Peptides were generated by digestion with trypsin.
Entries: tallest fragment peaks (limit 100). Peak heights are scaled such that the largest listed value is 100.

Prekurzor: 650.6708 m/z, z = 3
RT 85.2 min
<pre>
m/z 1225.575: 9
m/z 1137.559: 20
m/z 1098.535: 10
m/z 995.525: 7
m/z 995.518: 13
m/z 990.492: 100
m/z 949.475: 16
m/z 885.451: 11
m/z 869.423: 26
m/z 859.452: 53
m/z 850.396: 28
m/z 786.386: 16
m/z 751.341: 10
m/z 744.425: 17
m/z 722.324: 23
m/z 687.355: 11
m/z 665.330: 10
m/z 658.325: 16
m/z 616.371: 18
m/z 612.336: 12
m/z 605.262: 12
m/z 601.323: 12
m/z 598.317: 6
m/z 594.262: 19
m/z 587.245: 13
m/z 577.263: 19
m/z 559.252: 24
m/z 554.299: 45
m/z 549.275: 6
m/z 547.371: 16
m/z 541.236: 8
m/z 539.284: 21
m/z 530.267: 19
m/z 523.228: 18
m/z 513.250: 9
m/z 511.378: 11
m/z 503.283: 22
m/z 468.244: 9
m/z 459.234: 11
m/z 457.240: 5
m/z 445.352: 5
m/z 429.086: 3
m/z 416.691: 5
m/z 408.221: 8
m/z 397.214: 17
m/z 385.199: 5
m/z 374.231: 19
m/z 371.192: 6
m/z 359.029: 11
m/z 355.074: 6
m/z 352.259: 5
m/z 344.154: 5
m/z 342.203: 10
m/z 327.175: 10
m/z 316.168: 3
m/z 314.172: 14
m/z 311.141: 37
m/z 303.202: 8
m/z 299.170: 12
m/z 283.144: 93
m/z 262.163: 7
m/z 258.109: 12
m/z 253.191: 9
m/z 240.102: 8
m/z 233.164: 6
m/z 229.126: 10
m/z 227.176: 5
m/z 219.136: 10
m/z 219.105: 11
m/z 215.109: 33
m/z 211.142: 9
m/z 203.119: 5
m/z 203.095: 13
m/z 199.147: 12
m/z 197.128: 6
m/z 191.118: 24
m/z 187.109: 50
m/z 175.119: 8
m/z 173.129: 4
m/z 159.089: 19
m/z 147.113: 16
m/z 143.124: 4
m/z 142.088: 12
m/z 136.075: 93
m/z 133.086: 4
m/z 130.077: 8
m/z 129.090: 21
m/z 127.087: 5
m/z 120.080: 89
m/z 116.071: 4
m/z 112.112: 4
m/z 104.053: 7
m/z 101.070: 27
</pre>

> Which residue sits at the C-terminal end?
K = lysine.

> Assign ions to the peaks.
147.11 = y1 +K; 457.24 = y3 +FY; 229.13 = y3++; 554.30 = y4 +P; 869.42 = y6 +WE; 549.28 = y8++ +EV; 1225.58 = y9 +Q; 314.17 = b3 +DVV; 612.34 = b6 +INA; 665.33 = y5-H2O; 859.45 = y14-H2O++; 187.11 = a2; 299.17 = int. INA; 371.19 = int. IQE; 101.07 = Q immonium; 120.08 = F immonium; 136.08 = Y immonium; 159.09 = W immonium

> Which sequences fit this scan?
DVVINAIQEVWEPFYK
Confidence: very high, 98%
Close rivals: none

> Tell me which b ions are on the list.
b3 and b6.

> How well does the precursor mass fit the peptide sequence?
A theoretical m/z of 650.6718 puts the error at -1.5 ppm.

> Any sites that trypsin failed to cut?
No.